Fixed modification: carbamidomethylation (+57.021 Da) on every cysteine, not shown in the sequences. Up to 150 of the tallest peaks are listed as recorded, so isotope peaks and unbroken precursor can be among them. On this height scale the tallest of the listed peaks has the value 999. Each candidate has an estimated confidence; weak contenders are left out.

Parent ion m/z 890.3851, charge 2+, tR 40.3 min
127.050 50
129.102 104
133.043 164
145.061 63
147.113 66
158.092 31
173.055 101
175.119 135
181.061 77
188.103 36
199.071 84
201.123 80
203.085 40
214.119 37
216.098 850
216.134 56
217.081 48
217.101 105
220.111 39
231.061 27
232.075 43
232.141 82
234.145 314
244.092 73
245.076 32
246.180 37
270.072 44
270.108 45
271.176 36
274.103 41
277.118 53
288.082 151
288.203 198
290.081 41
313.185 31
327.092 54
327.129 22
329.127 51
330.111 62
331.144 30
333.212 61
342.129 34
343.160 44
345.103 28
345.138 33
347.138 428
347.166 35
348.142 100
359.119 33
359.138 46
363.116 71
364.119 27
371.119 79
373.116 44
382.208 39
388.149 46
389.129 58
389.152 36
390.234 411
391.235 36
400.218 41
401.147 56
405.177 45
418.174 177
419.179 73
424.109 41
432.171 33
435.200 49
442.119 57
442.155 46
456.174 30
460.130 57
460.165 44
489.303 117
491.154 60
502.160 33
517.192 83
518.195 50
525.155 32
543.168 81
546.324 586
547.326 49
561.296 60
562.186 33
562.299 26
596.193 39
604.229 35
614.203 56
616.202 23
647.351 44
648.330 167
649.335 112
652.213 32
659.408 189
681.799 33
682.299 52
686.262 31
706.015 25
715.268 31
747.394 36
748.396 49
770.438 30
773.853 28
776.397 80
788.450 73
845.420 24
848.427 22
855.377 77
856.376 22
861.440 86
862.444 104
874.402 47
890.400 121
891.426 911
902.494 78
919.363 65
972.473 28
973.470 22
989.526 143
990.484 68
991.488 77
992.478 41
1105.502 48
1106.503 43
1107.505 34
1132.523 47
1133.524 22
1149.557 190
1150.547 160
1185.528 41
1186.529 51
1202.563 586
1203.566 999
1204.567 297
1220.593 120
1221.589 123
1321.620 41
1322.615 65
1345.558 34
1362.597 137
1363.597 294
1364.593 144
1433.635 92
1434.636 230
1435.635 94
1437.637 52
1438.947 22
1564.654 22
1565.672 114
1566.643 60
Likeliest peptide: SQMACPDENVSSGELR, 99%
Mods: only the fixed ones
Chemical formula: C69H114N22O29S2
Calculated mass: 1778.7563 Da
Bond coverage: 12 of 15
Species: Homo sapiens
Residues the ladder does not order: S1-Q2, S12-E14
Ions assigned: 175.119 is y1, 288.203 is y2, 561.296 is y5, 648.330 is y6, 747.394 is y7, 861.440 is y8, 990.484 is y9, 1105.502 is y10, 1202.563 is y11, 1362.597 is y12, 681.799 is y12 2+, 1433.635 is y13, 216.098 is b2, 347.138 is b3, 418.174 is b4, 158.092 is y1-NH3, 271.176 is y2-NH3, 400.218 is y3-NH3, 972.473 is y9-H2O, 1185.528 is y11-NH3, 1345.558 is y12-NH3, 199.071 is b2-NH3, 329.127 is b3-H2O, 330.111 is b3-NH3, 401.147 is b4-NH3, 188.103 is a2, 274.103 is SGE internal, 331.144 is QMA internal, 342.129 is PDE internal, 343.160 is ENV internal, 359.119 is DEN internal, 363.116 is MAC internal, 373.116 is CPD internal, 456.174 is PDEN internal, 460.165 is MACP internal, 502.160 is CPDE internal, 133.043 is Imm-C(cam), 217.101 is b2 13C, 348.142 is b3 13C, 364.119 is MAC internal 13C, 419.179 is b4 13C, 562.299 is y5 13C, 649.335 is y6 13C, 682.299 is y12 2+ 13C, 973.470 is y9-H2O 13C, 991.488 is y9 13C, 1106.503 is y10 13C, 1107.505 is y10 13C2, 1186.529 is y11-NH3 13C

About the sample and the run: Sample source (organism): Homo sapiens. Experimental condition: clinical group: histologically normal; time: adult; material: testis; extract: basic reversed-phase peptide fractionation; method: basic reversed-phase fractionation, LTQ Orbitrap Elite; fraction: 14. enzyme=trypsin. The spectra were recorded with HCD fragmentation.